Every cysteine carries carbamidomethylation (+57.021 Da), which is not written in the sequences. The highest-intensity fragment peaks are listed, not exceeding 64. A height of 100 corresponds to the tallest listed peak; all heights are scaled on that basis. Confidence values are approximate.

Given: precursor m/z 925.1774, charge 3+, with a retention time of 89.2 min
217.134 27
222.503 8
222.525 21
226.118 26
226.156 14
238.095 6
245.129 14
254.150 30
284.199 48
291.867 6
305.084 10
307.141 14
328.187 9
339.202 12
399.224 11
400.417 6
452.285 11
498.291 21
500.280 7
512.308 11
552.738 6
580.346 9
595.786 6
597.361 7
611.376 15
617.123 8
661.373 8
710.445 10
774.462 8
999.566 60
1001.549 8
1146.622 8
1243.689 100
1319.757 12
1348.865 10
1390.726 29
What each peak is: {"y2 +CK": 307.141, "y5 +IQI": 661.373, "y6 +I": 774.462, "y8 +PQ": 999.566, "y8++": 500.280, "y9 +F": 1146.622, "y10 +P": 1243.689, "b3 +LAV": 284.199, "b5 +ID": 512.308, "b6 +V": 611.376, "b7 +V": 710.445, "b14-CH4SO": 1319.757, "int. FP-CO": 217.134, "int. PQ": 226.118, "int. FP": 245.129, "int. PGV": 254.150, "int. VID": 328.187, "int. PQI": 339.202, "int. AVID": 399.224, "int. PQII": 452.285, "int. PQIIQ": 580.346}
Candidate: LAVIDVVSSM[+15.9949]PGVVFPFPQIIQICK (0.90)
Formula: C129H209N29O34S2
Calculated mass: 2772.4958 Da
Cleavages seen: 10 of 24
Precursor neutral mass: 2772.510 Da

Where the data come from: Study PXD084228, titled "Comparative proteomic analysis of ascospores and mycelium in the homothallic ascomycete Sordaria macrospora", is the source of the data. Origin (species): Sordaria macrospora. Experimental condition: genotype: wild type; medium: SWG medium. Proteolysis: trypsin. The measurements used Q Exactive HF as the mass spectrometer and HCD for fragmentation.